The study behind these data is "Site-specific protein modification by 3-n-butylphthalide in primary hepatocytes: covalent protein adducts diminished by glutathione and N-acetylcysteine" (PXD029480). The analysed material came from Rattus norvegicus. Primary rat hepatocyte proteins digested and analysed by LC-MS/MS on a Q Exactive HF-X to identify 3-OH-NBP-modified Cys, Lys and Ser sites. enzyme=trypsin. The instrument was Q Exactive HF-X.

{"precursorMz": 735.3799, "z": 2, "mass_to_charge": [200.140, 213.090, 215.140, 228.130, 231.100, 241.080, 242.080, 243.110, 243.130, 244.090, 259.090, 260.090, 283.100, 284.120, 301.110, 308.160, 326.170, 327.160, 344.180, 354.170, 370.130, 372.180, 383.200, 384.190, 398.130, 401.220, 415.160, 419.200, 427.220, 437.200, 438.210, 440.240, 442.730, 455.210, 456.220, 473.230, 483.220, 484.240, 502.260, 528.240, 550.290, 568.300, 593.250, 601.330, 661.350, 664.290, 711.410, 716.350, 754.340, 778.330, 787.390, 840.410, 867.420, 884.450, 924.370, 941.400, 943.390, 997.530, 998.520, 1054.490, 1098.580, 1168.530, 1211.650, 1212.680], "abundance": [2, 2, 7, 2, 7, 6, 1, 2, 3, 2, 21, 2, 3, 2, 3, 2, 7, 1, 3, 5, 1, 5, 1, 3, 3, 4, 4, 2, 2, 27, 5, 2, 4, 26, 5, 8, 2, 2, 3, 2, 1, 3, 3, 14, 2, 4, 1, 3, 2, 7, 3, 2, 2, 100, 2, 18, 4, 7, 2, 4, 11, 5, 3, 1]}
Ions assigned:
mz,ion
401.220,y3
502.260,y4
601.330,y5
716.350,y6
787.390,y7
884.450,y8
442.730,y8++
997.530,y9
1098.580,y10
1211.650,y11
259.090,b2
372.180,b3
473.230,b4
383.200,y3-H2O
384.190,y3-NH3
867.420,y8-NH3
241.080,b2-H2O
354.170,b3-H2O
455.210,b4-H2O
568.300,b5-H2O
231.100,a2
344.180,a3
215.140,int(IT)
427.220,int(VTPE)
484.240,int(PADVT)
Proposed sequence: EEITIPADVTPER
Estimated probability: 0.99
Elemental formula: C63H104N16O24
Precursor error: +2.9 ppm
Share of listed intensity explained: 64%
Bond coverage: 9 of 12
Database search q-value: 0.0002
Source protein: Mitochondrial Rho GTPase (Rhot1, A1L1L6)
Organism: Rattus norvegicus
Precursor neutral mass: 1468.745 Da
Order not shown by the fragments: P11-R13